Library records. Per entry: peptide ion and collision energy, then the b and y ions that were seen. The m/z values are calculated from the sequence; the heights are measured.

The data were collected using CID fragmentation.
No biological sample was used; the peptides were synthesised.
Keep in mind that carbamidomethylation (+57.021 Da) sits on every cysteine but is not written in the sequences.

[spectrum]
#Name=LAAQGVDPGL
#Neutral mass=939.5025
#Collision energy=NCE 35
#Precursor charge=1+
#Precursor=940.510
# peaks
(809.415,0.13) (b9), (756.389,0.13) (y8), (752.394,0.01) (b8), (685.352,0.11) (y7),
(655.341,1.00) (b7), (557.293,0.04) (y6), (540.314,0.17) (b6), (441.246,0.02) (b5),
(401.203,0.04) (y4), (384.224,0.05) (b4), (286.176,0.02) (y3)

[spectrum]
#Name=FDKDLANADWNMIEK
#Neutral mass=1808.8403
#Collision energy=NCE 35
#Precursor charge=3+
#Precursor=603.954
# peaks
(1120.509,0.04) (y9), (1006.466,0.21) (y8), (990.453,0.20) (b9), (935.429,0.87) (y7),
(875.426,0.15) (b8), (832.375,0.45) (b14 2+), (831.893,0.06) (y14 2+), (820.402,0.94) (y6),
(804.389,0.25) (b7), (774.380,0.21) (y13 2+), (767.853,0.24) (b13 2+), (711.311,0.18) (b12 2+),
(710.332,0.03) (y12 2+), (690.346,0.43) (b6), (652.819,0.02) (y11 2+), (645.791,0.09) (b11 2+),
(634.323,0.64) (y5), (619.309,0.14) (b5), (596.277,0.05) (y10 2+), (588.770,0.43) (b10 2+),
(560.758,0.51) (y9 2+), (520.280,0.22) (y4), (506.225,0.04) (b4), (503.737,0.31) (y8 2+),
(495.730,1.00) (b9 2+), (468.218,0.28) (y7 2+), (438.217,0.45) (b8 2+), (410.705,0.30) (y6 2+),
(402.698,0.33) (b7 2+), (391.198,0.03) (b3), (389.239,0.15) (y3), (345.676,0.04) (b6 2+),
(317.665,0.02) (y5 2+), (310.158,0.01) (b5 2+), (276.155,0.13) (y2), (263.103,0.09) (b2),
(260.644,0.02) (y4 2+)

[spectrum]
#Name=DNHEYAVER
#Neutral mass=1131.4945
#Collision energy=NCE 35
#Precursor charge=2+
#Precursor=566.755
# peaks
(958.390,0.09) (b8), (903.432,0.10) (y7), (829.348,0.08) (b7), (766.373,0.44) (y6),
(730.279,0.07) (b6), (659.242,0.08) (b5), (637.330,0.50) (y5), (509.241,0.64) (y8 2+),
(496.179,0.26) (b4), (479.699,0.07) (b8 2+), (474.267,0.15) (y4), (452.220,1.00) (y7 2+),
(403.230,0.06) (y3), (367.136,0.09) (b3), (304.162,0.05) (y2), (230.077,0.02) (b2),
(175.119,0.07) (y1)

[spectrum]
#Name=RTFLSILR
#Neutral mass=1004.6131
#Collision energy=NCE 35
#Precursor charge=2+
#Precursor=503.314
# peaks
(849.519,0.62) (y7), (831.509,1.00) (b7), (748.472,0.31) (y6), (718.425,0.65) (b6),
(605.341,0.17) (b5), (601.403,0.11) (y5), (518.309,0.08) (b4), (488.319,0.15) (y4),
(416.258,0.03) (b7 2+), (405.224,0.03) (b3), (401.287,0.04) (y3), (288.203,0.06) (y2),
(258.156,0.02) (b2), (175.119,0.48) (y1)

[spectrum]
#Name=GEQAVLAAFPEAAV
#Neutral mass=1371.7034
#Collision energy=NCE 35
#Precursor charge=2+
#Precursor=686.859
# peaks
(1255.632,0.02) (b13), (1184.595,0.04) (b12), (987.551,0.02) (y10), (888.483,0.42) (y9),
(887.462,0.27) (b9), (775.398,0.30) (y8), (740.394,1.00) (b8), (704.361,0.16) (y7),
(669.357,0.25) (b7), (633.324,0.98) (y6), (598.320,0.24) (b6), (486.256,0.34) (y5),
(485.235,0.20) (b5), (386.167,0.03) (b4)

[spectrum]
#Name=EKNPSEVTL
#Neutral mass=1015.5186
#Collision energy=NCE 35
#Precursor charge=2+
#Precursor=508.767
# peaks
(887.483,0.05) (y8), (885.431,0.19) (b8), (784.384,0.24) (b7), (759.388,0.32) (y7),
(685.315,0.16) (b6), (645.345,0.42) (y6), (556.273,0.05) (b5), (548.293,0.02) (y5),
(469.241,0.03) (b4), (461.261,0.16) (y4), (444.245,0.05) (y8 2+), (443.219,0.71) (b8 2+),
(392.695,0.02) (b7 2+), (372.188,0.11) (b3), (332.218,0.41) (y3), (258.145,0.05) (b2),
(233.150,1.00) (y2)

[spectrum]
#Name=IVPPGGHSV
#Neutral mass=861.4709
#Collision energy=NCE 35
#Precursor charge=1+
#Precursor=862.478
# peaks
(745.399,0.02) (b8), (658.367,0.02) (b7), (650.326,1.00) (y7), (553.273,0.02) (y6)